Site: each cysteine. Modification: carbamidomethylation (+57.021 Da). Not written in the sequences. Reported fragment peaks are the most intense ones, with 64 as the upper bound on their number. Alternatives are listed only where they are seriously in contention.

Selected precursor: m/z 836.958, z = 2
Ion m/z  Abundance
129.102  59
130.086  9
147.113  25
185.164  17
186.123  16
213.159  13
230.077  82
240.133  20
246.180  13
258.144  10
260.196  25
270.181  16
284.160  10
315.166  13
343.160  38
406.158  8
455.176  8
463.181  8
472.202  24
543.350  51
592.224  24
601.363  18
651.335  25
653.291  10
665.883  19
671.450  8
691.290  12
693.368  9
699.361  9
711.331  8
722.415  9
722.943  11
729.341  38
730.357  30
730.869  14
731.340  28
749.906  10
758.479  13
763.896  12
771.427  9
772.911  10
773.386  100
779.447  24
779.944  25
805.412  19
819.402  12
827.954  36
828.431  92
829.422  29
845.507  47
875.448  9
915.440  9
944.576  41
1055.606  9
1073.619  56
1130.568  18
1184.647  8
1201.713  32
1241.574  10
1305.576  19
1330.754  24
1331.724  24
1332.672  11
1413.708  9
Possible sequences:
* DNIEKEVSSKPSVIK - 50%
* DNIEKEVSSKPSVLK - 50%
Mass alone cannot separate the I and L versions.
Observed mass: 1671.901 Da
Assigned peaks (first sequence):
m/z 129.102: y1-H2O
m/z 130.086: y1-NH3
m/z 147.113: y1
m/z 185.164: internal VI-CO
m/z 213.159: internal VI
m/z 230.077: b2
m/z 240.133: internal EK-H2O
m/z 258.144: internal EK
m/z 260.196: y2
m/z 284.160: internal PSV
m/z 315.166: a3
m/z 343.160: b3
m/z 455.176: b4-NH3
m/z 472.202: b4
m/z 543.350: y5
m/z 601.363: y11++
m/z 665.883: y12++
m/z 671.450: y6
m/z 711.331: b6-H2O
m/z 729.341: b6
m/z 758.479: y7
m/z 779.447: y14++
m/z 779.944: y14++ M+1
m/z 827.954: precursor-H2O++
m/z 845.507: y8
m/z 915.440: b8
m/z 944.576: y9
m/z 1055.606: y10-H2O
m/z 1073.619: y10
m/z 1130.568: b10
m/z 1201.713: y11
m/z 1330.754: y12
m/z 1413.708: b13

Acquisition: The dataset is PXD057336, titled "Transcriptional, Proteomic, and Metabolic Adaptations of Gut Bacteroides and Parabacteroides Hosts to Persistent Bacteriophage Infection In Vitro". The digest was prepared with trypsin. Spectra were recorded on Orbitrap Exploris 480 using HCD fragmentation.